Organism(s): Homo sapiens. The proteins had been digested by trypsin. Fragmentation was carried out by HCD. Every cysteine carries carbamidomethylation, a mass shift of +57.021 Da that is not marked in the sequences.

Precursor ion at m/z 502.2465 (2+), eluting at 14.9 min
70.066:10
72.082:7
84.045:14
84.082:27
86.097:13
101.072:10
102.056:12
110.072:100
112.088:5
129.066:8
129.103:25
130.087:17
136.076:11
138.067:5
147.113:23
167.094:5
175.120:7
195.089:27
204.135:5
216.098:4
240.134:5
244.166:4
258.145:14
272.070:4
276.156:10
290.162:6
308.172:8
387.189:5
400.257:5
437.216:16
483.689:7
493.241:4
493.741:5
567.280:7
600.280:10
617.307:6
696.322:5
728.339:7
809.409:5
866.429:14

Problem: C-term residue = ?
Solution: Lysine [K].

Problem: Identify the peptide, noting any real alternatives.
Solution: HGIEYQEK
Conf.: 99%
Competing matches: none

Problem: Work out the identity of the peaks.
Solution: immonium E-H2O 84.045 | immonium K-NH3 84.082 | immonium L/I 86.097 | immonium Q 101.072 | immonium E 102.056 | immonium H 110.072 | y1-H2O 129.103 | y1-NH3 130.087 | immonium Y 136.076 | y1 147.113 | a2 167.094 | b2 195.089 | y2-H2O 258.145 | y2 276.156 | b3-H2O 290.162 | b3 308.172 | y3-NH3 387.189 | b4 437.216 | parent-H2O++ 493.241 | parent-H2O++ 13C 493.741 | y4 567.280 | b5 600.280 | y5 696.322 | b6 728.339 | y6 809.409 | y7 866.429